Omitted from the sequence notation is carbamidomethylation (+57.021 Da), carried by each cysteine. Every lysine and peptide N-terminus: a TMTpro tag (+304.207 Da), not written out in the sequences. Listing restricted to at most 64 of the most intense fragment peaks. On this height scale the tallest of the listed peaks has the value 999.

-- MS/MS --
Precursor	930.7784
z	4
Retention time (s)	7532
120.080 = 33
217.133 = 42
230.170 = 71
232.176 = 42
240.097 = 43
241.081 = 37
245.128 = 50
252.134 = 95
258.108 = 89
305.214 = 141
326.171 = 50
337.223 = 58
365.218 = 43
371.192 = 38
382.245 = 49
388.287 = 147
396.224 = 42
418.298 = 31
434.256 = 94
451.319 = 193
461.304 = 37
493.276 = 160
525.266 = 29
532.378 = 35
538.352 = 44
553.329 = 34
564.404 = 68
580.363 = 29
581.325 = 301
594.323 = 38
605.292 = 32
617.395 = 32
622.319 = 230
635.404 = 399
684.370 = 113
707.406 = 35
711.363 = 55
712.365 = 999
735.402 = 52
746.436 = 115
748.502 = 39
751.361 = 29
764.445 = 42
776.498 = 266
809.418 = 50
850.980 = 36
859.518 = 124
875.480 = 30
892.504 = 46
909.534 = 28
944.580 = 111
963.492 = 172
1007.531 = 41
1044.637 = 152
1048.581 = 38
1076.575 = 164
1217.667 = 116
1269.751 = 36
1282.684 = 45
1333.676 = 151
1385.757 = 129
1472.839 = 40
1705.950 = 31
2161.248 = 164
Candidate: EFMPPGLQELIPFVKPAPIDQEPSK (confident)
Mods: only the fixed ones | Calculated mass: 3719.0830 Da | Precursor error: +0.4 ppm | Explained intensity: 77% | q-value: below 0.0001 | Precursor neutral mass: 3719.084 Da | Order not shown by the fragments: P5-G6, Q8-E9, P12-V14, P16-A17, P18-I19
Peak annotations:
ion	m/z
Imm-F	120.080
int PF-CO	217.133
int QE-H2O	240.097
int PF	245.128
int PPG	252.134
int QE	258.108
intact tag	305.214
int PID	326.171
int PPGL	365.218
int LQE	371.192
int PGLQ	396.224
b1	434.256
y1	451.319
int PPGLQ	493.276
int PGLQE	525.266
int VK	532.378
y2	538.352
a2	553.329
b2	581.325
y3-H2O	617.395
int PPGLQE	622.319
y3	635.404
a3	684.370
b3	712.365
y4-H2O	746.436
y4	764.445
int PFVK	776.498
b4	809.418
y5-NH3	875.480
y5	892.504
y11^2	909.534
b6	963.492
y6	1007.531
a7	1048.581
b7	1076.575
y8	1217.667
b9	1333.676
y10	1385.757
y14	2161.248

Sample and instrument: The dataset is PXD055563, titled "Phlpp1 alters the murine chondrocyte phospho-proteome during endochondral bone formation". The origin of the sample is Mus musculus. Experimental condition: material: chondrocytes; extract: total protein (unenriched); fraction: 05. Enzymatic digestion was performed using trypsin. For these measurements the instrument was Orbitrap Fusion Lumos.